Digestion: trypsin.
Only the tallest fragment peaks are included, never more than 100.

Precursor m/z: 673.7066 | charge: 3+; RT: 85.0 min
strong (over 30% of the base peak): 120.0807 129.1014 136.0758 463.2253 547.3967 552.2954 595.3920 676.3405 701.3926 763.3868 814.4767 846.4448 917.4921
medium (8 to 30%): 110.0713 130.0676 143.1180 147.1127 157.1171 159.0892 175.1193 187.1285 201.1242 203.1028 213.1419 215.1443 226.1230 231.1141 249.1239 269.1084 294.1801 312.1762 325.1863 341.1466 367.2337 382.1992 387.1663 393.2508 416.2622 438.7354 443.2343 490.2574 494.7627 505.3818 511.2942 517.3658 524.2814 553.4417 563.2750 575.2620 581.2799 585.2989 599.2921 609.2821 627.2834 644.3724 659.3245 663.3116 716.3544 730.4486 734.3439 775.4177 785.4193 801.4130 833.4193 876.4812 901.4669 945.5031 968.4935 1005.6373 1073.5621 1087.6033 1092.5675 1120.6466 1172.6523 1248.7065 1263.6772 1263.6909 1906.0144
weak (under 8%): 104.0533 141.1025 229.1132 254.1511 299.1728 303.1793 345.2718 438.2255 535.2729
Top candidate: MHLVAPNLSELIGEVIGAR
How sure: 99%
Formula: C89H151N25O26S
Monoisotopic mass: 2018.0983 Da
Cleavages seen: 11 of 18
Precursor neutral mass: 2018.098 Da
Assigned peaks:
imm(M) 104.05
imm(H) 110.07
y1 175.12
b2 269.11
y3 303.18
internal-PNL 325.19
b7++ 382.20
y4 416.26
b8++ 438.74
b5 552.30
y6 644.37
y7 701.39
b7 763.39
y8 814.48
b8 876.48
b9-H2O 945.50
b10 1092.57